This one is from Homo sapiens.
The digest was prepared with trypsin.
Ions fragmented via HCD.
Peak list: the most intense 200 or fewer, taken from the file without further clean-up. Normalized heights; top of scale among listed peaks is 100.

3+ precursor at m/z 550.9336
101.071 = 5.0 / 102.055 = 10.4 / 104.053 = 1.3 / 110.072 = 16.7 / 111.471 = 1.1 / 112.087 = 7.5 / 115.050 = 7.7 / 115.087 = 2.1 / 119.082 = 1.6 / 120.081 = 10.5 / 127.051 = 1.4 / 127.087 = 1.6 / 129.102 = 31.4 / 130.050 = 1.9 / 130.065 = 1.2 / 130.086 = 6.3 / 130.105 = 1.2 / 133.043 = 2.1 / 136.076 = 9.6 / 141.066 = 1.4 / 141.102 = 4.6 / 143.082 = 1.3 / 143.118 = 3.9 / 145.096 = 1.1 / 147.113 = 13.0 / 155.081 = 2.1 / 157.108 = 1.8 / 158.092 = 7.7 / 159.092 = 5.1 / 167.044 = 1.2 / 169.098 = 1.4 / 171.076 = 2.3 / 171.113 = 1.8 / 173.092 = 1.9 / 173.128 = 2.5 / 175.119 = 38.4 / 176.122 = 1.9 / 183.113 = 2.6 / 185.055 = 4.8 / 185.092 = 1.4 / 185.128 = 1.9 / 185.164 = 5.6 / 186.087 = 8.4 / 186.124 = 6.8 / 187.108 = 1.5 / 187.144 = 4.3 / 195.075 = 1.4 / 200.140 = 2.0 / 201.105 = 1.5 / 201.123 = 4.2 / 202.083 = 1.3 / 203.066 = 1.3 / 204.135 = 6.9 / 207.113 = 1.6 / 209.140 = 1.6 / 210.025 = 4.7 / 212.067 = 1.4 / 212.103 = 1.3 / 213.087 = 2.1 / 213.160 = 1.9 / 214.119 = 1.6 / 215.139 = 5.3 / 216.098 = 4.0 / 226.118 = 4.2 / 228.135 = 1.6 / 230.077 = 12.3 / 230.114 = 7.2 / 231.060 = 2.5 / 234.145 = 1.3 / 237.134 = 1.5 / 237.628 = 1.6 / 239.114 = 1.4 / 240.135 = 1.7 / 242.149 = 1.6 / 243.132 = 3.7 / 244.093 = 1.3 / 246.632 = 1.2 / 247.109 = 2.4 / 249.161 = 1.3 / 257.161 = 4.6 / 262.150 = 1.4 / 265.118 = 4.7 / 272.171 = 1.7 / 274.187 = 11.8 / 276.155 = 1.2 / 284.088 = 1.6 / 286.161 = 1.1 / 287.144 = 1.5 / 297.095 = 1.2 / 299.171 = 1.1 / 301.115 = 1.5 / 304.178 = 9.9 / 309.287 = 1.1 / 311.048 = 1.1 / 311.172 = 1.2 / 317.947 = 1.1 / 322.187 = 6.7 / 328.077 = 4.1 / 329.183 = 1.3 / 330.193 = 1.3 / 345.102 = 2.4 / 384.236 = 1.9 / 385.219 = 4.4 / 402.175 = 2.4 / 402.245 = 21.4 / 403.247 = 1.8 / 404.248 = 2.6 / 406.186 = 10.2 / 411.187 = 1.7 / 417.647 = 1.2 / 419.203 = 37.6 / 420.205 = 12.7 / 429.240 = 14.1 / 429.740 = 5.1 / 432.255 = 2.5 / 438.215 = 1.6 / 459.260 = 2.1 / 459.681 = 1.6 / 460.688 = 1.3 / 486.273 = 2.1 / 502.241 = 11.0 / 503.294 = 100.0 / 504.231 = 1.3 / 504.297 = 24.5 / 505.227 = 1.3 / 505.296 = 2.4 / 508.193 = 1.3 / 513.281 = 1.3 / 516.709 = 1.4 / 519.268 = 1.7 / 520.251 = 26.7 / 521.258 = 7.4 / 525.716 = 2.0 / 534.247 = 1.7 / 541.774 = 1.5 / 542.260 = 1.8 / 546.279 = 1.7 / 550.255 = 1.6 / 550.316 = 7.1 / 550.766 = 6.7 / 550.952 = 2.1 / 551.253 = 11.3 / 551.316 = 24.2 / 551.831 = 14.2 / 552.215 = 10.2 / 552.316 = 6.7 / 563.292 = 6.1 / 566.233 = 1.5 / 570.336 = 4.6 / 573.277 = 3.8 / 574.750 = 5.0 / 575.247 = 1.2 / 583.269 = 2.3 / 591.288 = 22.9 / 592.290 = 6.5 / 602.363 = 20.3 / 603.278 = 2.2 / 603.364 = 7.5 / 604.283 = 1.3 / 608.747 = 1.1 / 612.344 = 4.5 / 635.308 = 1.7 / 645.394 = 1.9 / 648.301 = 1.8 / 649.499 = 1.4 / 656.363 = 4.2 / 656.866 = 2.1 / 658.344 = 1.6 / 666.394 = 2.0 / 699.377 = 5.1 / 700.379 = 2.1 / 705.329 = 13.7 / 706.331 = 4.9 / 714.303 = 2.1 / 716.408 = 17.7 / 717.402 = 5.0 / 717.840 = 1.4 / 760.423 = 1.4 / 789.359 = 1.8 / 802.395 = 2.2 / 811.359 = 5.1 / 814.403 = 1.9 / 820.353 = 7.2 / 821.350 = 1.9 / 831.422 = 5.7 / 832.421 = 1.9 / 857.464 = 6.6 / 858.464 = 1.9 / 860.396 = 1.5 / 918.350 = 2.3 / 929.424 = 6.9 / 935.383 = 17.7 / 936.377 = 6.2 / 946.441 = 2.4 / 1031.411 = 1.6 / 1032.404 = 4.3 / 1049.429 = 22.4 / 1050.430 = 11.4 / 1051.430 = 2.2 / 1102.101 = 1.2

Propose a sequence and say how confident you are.
RFN[+0.9840]TANDDNVTQVR
Match confidence: very strong

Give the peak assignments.
101.071: imm(Q)
112.087: imm(R-NH3)
120.081: imm(F)
145.096: internal TA-CO
155.081: internal TA-H2O
157.108: y(1)-H2O
158.092: y(1)-NH3
173.092: internal TA
173.128: internal VT-CO
175.119: y(1)
176.122: y(1) isotope
183.113: internal VT-H2O
186.087: internal AN
186.124: internal NV-CO
200.140: internal QV-CO
201.123: internal VT
202.083: internal ND-CO
203.066: internal DD-CO
212.103: internal TQ-H2O
214.119: internal NV
228.135: internal QV
230.077: internal ND
230.114: internal TQ
231.060: internal DD
257.161: y(2)-NH3
274.187: y(2)
287.144: b(5)-H2O²⁺
301.115: internal AND
304.178: b(2)
311.172: internal VTQ-H2O
329.183: internal VTQ
345.102: internal NDD
384.236: y(3)-H2O
385.219: y(3)-NH3
402.175: b(3)-NH3
402.245: y(3)
403.247: y(3) isotope
419.203: b(3)
420.205: b(3) isotope
459.681: b(8)-NH3²⁺
486.273: y(4)-NH3
502.241: b(4)-H2O
503.294: y(4)
504.297: y(4) isotope
505.296: y(4) 2nd isotope
516.709: b(9)-NH3²⁺
520.251: b(4)
521.258: b(4) isotope
563.292: a(5)
566.233: b(10)-NH3²⁺
573.277: b(5)-H2O
574.750: b(10)²⁺
575.247: b(10)²⁺ isotope
591.288: b(5)
592.290: b(5) isotope
602.363: y(5)
603.364: y(5) isotope
699.377: y(6)-NH3
700.379: y(6)-NH3 isotope
705.329: b(6)
706.331: b(6) isotope
716.408: y(6)
814.403: y(7)-NH3
820.353: b(7)
821.350: b(7) isotope
831.422: y(7)
832.421: y(7) isotope
918.350: b(8)-NH3
929.424: y(8)-NH3
935.383: b(8)
1031.411: b(9)-H2O
1032.404: b(9)-NH3
1049.429: b(9)
1050.430: b(9) isotope
1051.430: b(9) 2nd isotope